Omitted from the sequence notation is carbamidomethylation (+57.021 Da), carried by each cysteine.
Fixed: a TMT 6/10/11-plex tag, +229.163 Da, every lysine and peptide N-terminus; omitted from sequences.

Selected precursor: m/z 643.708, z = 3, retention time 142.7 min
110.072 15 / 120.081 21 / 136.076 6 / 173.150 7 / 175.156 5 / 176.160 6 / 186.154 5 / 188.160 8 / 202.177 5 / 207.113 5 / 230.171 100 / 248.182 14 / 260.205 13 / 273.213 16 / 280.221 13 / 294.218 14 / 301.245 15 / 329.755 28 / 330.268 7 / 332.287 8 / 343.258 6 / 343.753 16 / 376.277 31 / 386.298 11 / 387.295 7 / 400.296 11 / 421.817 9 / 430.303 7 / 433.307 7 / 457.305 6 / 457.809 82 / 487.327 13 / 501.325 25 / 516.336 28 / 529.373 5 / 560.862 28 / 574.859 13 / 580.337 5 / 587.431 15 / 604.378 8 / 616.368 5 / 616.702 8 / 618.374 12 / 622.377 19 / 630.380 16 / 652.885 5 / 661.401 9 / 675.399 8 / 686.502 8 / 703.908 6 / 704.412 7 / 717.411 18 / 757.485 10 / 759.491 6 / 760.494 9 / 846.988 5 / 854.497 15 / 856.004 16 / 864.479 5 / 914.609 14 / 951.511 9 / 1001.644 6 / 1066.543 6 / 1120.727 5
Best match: KVLDSFSNGM(+15.99)K
How sure: 99%
PTMs: oxidation on M10 | Share of listed intensity explained: 57% | Bond coverage: 10 of 10 | Source protein: Hemoglobin subunit beta (HBB, P02070) | Protein's organism: Bos taurus | Observed mass: 1928.102 Da | Order not fixed by the main ion series: none
Peak annotations: imm. F 120.081; cleaved tag 230.171; b1 2+ 294.218; b2 2+ 343.753; y1 376.277; b3 2+ 400.296; b4 2+ 457.809; b5 2+ 501.325; y3-CH4SO 516.336; b6 2+ 574.859; y3 580.337; b1 587.431; b7 2+ 618.374; precursor-CH4SO 3+ 622.377; y4-CH4SO 630.380; b8 2+ 675.399; b2 686.502; b9 2+ 703.908; b9 2+ 13C 704.412; y5-CH4SO 717.411; y6-CH4SO 864.479; b4 914.609; y7-CH4SO 951.511; b5 1001.644; y8-CH4SO 1066.543

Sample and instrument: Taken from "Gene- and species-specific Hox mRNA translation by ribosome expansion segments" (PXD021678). Species: Mus musculus. The study asks how a stem-loop in the 5' UTR of mouse Hoxa9 mRNA recruits ribosomes through rRNA expansion segment ES9S. RNA-protein complexes were pulled down with 4xS1m-aptamer fusion RNAs (Hoxa9 elements P3 and P4 in C3H/10T1/2 cell lysate; Hoxa9 IRES180 and an unrelated viral IRES in E11.5 embryo lysate) against an aptamer-only control, and quantified by TMT 6plex. enzyme=trypsin. The mass spectrometer used was LTQ Orbitrap Elite, with HCD as the fragmentation method.